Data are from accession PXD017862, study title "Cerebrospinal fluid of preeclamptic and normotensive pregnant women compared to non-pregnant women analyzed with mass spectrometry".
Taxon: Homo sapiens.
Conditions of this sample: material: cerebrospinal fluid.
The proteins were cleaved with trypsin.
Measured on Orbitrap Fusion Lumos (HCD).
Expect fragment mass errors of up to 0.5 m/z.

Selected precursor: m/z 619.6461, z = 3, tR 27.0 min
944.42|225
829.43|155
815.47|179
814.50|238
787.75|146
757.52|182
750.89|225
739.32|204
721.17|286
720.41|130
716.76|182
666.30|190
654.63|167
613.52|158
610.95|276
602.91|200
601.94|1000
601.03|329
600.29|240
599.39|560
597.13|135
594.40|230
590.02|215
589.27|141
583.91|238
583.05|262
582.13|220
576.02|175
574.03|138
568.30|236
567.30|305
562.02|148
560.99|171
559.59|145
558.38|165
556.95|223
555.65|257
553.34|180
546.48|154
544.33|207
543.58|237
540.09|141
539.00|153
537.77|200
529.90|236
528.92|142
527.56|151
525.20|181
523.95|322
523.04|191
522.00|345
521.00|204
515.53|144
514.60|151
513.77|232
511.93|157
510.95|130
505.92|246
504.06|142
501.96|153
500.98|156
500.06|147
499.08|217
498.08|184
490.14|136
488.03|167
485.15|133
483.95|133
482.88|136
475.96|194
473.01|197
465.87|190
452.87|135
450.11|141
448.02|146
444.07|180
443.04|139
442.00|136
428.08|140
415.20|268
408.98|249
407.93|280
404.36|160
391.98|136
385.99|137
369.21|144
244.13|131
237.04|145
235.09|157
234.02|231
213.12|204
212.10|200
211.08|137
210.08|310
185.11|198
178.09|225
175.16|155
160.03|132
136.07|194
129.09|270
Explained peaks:
175.16  y1
404.36  y3
567.30  y4
666.30  y5
829.43  y6
944.42  y7
599.39  y10^2+
750.89  y13^2+
814.50  b8
407.93  b8^2+
136.07  immonium Y
Match: LDKACEPGVDYVYKTR (prob. 0.99)
Modifications: none | Molecular formula: C82H129N21O26S | Precursor error: +1.4 ppm | Explained intensity: 13% | Bonds covered: 9 of 15 | Measured neutral mass: 1855.916 Da